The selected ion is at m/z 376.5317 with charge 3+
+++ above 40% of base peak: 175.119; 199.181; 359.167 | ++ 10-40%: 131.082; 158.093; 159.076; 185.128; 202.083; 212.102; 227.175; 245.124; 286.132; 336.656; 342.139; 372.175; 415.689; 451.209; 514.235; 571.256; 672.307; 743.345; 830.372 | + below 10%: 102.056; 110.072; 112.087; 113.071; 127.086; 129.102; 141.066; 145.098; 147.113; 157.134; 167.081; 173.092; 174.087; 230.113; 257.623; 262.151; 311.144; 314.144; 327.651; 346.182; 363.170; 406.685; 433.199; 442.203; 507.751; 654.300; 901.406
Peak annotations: imm(H) at 110.072, imm(R-NH3) at 112.087, int(AS-CO) at 131.082, int(AS-H2O) at 141.066, int(AT-CO) at 145.098, int(LA-CO) at 157.134, y_1-NH3 at 158.093, int(AS) at 159.076, int(AT) at 173.092, y_1 at 175.119, int(LA) at 185.128, a_2 at 199.181, int(ASA-H2O) at 212.102, b_2 at 227.175, int(ASA) at 230.113, y_4++ at 257.623, y_5++ at 286.132, y_6-H2O++ at 327.651, y_6++ at 336.656, y_3-H2O at 359.167, y_7-H2O++ at 363.170, y_7++ at 372.175, y_8-H2O++ at 406.685, y_8++ at 415.689, y_9-H2O++ at 442.203, y_9++ at 451.209, y_10++ at 507.751, y_4 at 514.235, y_5 at 571.256, y_6-H2O at 654.300, y_6 at 672.307, y_7 at 743.345, y_8 at 830.372, y_9 at 901.406
Shortlist:
* LLASATGHSDR (0.99)
Mods: none; Chemical formula: C46H78N16O17; Calculated mass: 1126.5731 Da; Precursor error: +0.2 ppm; Share of listed intensity explained: 88%; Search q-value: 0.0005; From protein: Echinoderm microtubule-associated protein-like 6 (Eml6, Q5SQM0); Position in protein: 142-152; Neutral mass: 1126.573 Da; Residues whose order the peaks leave open: H8-D10

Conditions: Organism of origin: Mus musculus. Sample conditions: material: brain. The protein sample was treated with trypsin for digestion. What were the spectra measured on? Q Exactive.